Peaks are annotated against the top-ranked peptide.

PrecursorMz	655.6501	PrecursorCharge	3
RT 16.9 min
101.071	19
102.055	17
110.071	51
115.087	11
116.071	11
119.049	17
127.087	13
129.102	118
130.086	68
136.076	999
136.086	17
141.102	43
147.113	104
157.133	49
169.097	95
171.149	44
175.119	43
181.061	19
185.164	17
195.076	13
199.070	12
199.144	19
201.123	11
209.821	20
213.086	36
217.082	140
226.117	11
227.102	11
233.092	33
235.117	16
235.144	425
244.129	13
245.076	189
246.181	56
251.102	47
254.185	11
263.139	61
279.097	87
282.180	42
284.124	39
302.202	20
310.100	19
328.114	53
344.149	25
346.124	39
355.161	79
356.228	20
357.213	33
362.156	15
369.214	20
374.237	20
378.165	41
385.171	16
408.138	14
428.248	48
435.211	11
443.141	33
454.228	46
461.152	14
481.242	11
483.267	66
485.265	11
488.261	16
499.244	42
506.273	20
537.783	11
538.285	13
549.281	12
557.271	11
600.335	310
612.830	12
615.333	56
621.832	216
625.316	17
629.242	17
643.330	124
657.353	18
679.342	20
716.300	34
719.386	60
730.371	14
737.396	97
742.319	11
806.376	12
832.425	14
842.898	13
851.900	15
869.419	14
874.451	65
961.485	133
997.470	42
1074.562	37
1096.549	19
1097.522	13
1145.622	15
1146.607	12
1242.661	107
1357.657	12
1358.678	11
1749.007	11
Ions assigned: 147.113 -> y1 +K, 246.181 -> y2 +V, 374.237 -> y3 +Q, 600.335 -> y5 +PE, 737.396 -> y6 +H, 874.451 -> y7 +H, 961.485 -> y8 +S, 481.242 -> y8^2, 1074.562 -> y9 +I, 537.783 -> y9^2, 1145.622 -> y10 +A, 1242.661 -> y11 +P, 621.832 -> y11^2, 679.342 -> y12^2 +D, 851.900 -> y15^2 +DET, 263.139 -> b2 +VY, 378.165 -> b3 +D, 129.102 -> y1-H2O, 130.086 -> y1-NH3, 356.228 -> y3-H2O, 357.213 -> y3-NH3, 485.265 -> y4-H2O, 719.386 -> y6-H2O, 612.830 -> y11-H2O^2, 842.898 -> y15-H2O^2, 235.144 -> a2, 141.102 -> internal-PA-CO, 169.097 -> internal-PA, 199.070 -> internal-TD-H2O, 201.123 -> internal-IS, 213.086 -> internal-DP, 217.082 -> internal-TD, 227.102 -> internal-PE, 235.117 -> internal-HP, 245.076 -> internal-DE, 251.102 -> internal-YD-CO, 279.097 -> internal-YD, 282.180 -> internal-PAI, 284.124 -> internal-DPA, 328.114 -> internal-DET-H2O, 344.149 -> internal-SHH-H2O, 346.124 -> internal-DET, 355.161 -> internal-PEQ, 362.156 -> internal-SHH, 369.214 -> internal-PAIS, 385.171 -> internal-TDPA, 408.138 -> internal-YDE, 454.228 -> internal-PEQV, 461.152 -> internal-DETD, 506.273 -> internal-PAISH, 643.330 -> internal-PAISHH, 101.071 -> Q immonium, 102.055 -> E immonium, 110.071 -> H immonium, 136.076 -> Y immonium, 538.285 -> y9^2 M+1
Call: VYDETDPAISHHPEQVK, near certain, 99%
Mods: none
Explained intensity: 82%
Bonds covered: 13 of 16
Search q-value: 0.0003
Protein's organism: Phaeodactylum tricornutum
Measured neutral mass: 1963.928 Da

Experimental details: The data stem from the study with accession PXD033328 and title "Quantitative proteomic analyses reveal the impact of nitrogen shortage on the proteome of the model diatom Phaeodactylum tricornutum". The sample material stems from Phaeodactylum tricornutum. Recorded for this sample: strain: Pt1 CCMP2561; material: cells; time: 7 days. Proteolysis was carried out with trypsin. Precursors were fragmented using HCD; instrument: Q Exactive HF.